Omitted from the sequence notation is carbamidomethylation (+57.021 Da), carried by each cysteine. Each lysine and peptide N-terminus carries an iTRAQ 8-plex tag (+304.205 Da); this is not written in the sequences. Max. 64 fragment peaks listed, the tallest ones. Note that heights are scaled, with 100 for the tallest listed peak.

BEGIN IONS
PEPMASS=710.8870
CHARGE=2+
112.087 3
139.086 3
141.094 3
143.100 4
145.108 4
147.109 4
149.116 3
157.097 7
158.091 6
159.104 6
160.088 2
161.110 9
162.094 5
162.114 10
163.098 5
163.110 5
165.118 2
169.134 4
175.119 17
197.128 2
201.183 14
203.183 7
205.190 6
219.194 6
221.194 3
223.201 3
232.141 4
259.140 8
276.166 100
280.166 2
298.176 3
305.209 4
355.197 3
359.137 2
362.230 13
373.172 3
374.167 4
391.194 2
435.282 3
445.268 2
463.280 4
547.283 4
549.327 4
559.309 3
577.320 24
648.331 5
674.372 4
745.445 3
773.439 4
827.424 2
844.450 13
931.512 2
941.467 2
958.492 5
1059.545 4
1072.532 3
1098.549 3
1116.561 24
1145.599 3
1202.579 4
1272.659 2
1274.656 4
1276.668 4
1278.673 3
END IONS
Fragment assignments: imm R-NH3 = 112.087 | GV internal = 157.097 | y_1-NH3 = 158.091 | PV-CO internal = 169.134 | y_1 = 175.119 | PV internal = 197.128 | y_2-NH3 = 259.140 | y_2 = 276.166 | PVT-H2O internal = 280.166 | PVT internal = 298.176 | whole tag = 305.209 | PVTG internal = 355.197 | b_1 = 362.230 | TGVD internal = 373.172 | y_3-NH3 = 374.167 | y_3 = 391.194 | a_2 = 435.282 | b_2-H2O = 445.268 | b_2 = 463.280 | y_5 = 547.283 | a_3 = 549.327 | b_3-H2O = 559.309 | b_3 = 577.320 | y_6 = 648.331 | b_4 = 674.372 | a_5 = 745.445 | b_5 = 773.439 | y_8-NH3 = 827.424 | y_8 = 844.450 | b_7 = 931.512 | y_9-NH3 = 941.467 | y_9 = 958.492 | y_10 = 1059.545 | b_9 = 1145.599
What it could be:
#1 GTNPVTGVDTR [firm]
From protein: Pentapeptide repeat-containing protein (PTTT1_LOCUS52444, A0A8J9XA72); Residues: 93-103; Order taken from the database: none

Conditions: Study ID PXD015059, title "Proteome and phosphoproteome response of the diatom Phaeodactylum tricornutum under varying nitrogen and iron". Organism: Phaeodactylum tricornutum. Conditions of this sample: material: cells. Proteolysis: trypsin. The instrument in this experiment was LTQ Orbitrap Velos.